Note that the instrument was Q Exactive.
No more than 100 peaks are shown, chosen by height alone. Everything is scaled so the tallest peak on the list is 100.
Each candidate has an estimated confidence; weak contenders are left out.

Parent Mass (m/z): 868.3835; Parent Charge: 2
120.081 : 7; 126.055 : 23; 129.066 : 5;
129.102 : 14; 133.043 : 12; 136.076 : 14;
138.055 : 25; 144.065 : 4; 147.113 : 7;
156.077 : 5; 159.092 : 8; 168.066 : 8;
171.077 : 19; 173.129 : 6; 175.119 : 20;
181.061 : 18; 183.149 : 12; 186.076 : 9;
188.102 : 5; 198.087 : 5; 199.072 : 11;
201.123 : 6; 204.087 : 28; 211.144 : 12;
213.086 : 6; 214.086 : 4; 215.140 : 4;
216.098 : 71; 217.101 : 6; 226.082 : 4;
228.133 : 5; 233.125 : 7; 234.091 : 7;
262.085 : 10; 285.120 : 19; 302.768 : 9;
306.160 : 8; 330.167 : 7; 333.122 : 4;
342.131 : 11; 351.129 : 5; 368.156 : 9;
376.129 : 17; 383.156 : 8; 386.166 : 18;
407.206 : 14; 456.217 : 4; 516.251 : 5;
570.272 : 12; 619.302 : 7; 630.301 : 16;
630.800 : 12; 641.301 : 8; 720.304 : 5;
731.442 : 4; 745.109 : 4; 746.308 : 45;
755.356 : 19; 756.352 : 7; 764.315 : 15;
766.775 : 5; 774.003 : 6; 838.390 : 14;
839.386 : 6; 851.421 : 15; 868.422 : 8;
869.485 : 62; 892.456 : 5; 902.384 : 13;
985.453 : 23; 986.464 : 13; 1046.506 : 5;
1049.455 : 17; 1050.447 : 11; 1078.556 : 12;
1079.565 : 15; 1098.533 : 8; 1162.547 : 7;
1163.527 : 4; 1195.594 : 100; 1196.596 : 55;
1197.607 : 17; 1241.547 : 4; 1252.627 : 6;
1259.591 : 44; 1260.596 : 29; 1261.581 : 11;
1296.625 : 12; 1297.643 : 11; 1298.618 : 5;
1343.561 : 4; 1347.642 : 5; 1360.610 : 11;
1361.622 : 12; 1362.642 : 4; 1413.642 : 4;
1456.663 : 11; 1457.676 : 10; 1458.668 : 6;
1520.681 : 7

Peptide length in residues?
The peptide has 14 residues.

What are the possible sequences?
SQC[+57.0215]TPLFM[+15.9949]NAYTMR (99%)

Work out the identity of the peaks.
y1 175.119
y2 306.160
y3 407.206
y4 570.272
y5 641.301
y6 755.356
y7 902.384
y8 1049.455
y9 1162.547
y10 1259.591
y10^2 630.301
y12 1520.681
b2 216.098
b3 376.129
y7-64 838.390
y8-64 985.453
y9-64 1098.533
y10-64 1195.594
y11-64 1296.625
y12-64 1456.663
b2-18 198.087
b2-17 199.072
a2 188.102
int(M[+15.9949]NA) 333.122
imm F 120.081
imm C(cam) 133.043
imm Y 136.076
b2+i 217.101
y10^2+i 630.800
y6+i 756.352
y7-64+i 839.386
y8-64+i 986.464
y8+i 1050.447
y10-64+i 1196.596
y10-64+2i 1197.607
y10+i 1260.596
y10+2i 1261.581
y11-64+i 1297.643
y12-64+i 1457.676
y12-64+2i 1458.668

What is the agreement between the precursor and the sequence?
Theory gives m/z 868.3837; the error is then -0.2 ppm.